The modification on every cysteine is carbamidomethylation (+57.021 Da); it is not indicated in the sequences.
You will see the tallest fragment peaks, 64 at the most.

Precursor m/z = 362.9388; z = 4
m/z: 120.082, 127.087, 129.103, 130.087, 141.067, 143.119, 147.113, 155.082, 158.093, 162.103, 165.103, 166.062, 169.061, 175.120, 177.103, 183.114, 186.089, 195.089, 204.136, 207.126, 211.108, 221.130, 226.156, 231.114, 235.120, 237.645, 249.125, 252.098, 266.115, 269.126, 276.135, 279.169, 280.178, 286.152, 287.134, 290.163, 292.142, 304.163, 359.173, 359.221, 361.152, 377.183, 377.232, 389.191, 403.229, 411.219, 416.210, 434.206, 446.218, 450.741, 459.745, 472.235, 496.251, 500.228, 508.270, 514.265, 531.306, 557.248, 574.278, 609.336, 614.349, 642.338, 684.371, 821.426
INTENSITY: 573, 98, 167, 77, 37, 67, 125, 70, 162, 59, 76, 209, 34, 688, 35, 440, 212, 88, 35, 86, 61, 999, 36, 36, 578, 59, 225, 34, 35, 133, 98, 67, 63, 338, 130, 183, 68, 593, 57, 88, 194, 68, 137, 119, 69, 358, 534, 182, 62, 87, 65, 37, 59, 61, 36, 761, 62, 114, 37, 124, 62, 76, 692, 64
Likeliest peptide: TFQGPPHGIQ(-17.03)VER
Confidence: fair
Precursor neutral mass: 1447.726 Da
Peak labels: 120.082: imm F | 127.087: int GP-CO | 155.082: int GP | 158.093: y1-NH3 | 175.120: y1 | 183.114: int Q(-17.03)V-CO | 186.089: int QG | 195.089: int HG | 207.126: int PH-CO | 211.108: int Q(-17.03)V | 221.130: a2 | 231.114: b2-H2O | 235.120: int PH | 249.125: b2 | 276.135: int FQ | 286.152: y2-H2O | 287.134: y2-NH3 | 292.142: int PHG | 304.163: y2 | 359.173: b3-H2O | 377.183: b3 | 403.229: y3 | 411.219: y7 2+ | 434.206: b4 | 450.741: y8-H2O 2+ | 459.745: y8 2+ | 496.251: y4-H2O | 508.270: y9 2+ | 514.265: y4 | 609.336: y5-H2O | 684.371: y6 | 821.426: y7

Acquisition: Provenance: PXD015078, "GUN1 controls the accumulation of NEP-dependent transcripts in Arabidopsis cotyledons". Taxon: Arabidopsis thaliana. The sample: strain: Col-0; genotype: wild type; material: seedlings (cotyledons); treatment: none (no lincomycin); time: 6 days after sowing; extract: soluble protein fraction. Proteins were cut into peptides with trypsin. Acquired on Q Exactive.